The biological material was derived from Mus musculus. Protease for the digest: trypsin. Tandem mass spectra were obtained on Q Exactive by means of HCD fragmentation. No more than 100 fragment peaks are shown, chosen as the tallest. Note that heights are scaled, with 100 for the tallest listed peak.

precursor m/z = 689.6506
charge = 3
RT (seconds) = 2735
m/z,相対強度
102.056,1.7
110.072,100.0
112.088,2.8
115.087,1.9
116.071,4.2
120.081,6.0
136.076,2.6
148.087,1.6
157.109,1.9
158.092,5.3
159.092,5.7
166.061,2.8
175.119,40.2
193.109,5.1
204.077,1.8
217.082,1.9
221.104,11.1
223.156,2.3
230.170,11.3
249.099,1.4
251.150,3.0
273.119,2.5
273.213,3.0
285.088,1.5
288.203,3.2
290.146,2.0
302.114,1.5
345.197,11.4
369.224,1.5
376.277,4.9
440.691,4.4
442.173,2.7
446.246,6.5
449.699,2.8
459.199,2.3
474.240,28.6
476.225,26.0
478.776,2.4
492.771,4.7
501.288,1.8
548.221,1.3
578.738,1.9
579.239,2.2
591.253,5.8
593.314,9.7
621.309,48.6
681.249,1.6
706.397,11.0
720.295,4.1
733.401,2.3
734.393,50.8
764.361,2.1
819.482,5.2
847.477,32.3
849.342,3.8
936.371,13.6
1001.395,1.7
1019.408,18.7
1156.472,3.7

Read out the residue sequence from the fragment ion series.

Precursor at m/z 689.6506 and 3+, hence neutral mass 2065.930 Da.

Here is the y series, read from the C-terminus and starting from water plus a proton (19.018):
y1 175.119: +156.101 = R
y2 290.146: +115.027 = D
y3 476.225: +186.079 = W
y4 591.253: +115.028 = D
y5 720.295: +129.042 = E
y6 849.342: +129.047 = E
y7 936.371: +87.029 = S
End of the y ladder to MH+: 1130.57 = a stretch of undetermined residues

b-ion series, N-terminus onward, starting at 1.007 (a proton):
b1 345.197: +344.190 = D with the terminal +229.16
b2 474.240: +129.043 = E
b3 621.309: +147.069 = F
b4 734.393: +113.084 = L/I
b5 847.477: +113.084 = L/I

Joining the ladders at b 847.477 and y 936.371: 284.10 = a gap, perhaps H + M(+15.99)

Together the steps give (+229.16)-DEFLL(284.10 Da)SEEDWDR, with each open stretch written as its mass. Read L as L or I.

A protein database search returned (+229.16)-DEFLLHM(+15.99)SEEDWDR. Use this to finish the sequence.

HM(+15.99) weighs 284.094, for the gap of 284.10.
Its calculated mass is 2065.925 Da, and the precursor gives 2065.930.

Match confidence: 0.99
Peaks accounted for:
* 102.056 = imm. E
* 110.072 = imm. H
* 112.088 = imm. R-NH3
* 120.081 = imm. F
* 157.109 = y1-H2O
* 158.092 = y1-NH3
* 159.092 = imm. W
* 175.119 = y1
* 217.082 = internal SE
* 223.156 = internal LH-CO
* 230.170 = cleaved tag
* 251.150 = internal LH
* 273.119 = y2-NH3
* 290.146 = y2
* 302.114 = internal DW
* 345.197 = b1
* 446.246 = a2
* 459.199 = y3-NH3
* 474.240 = b2
* 476.225 = y3
* 492.771 = b6^2
* 591.253 = y4
* 593.314 = a3
* 621.309 = b3
* 706.397 = a4
* 720.295 = y5
* 734.393 = b4
* 819.482 = a5
* 847.477 = b5
* 849.342 = y6
* 936.371 = y7
* 1019.408 = y8-CH4SO
* 1156.472 = y9-CH4SO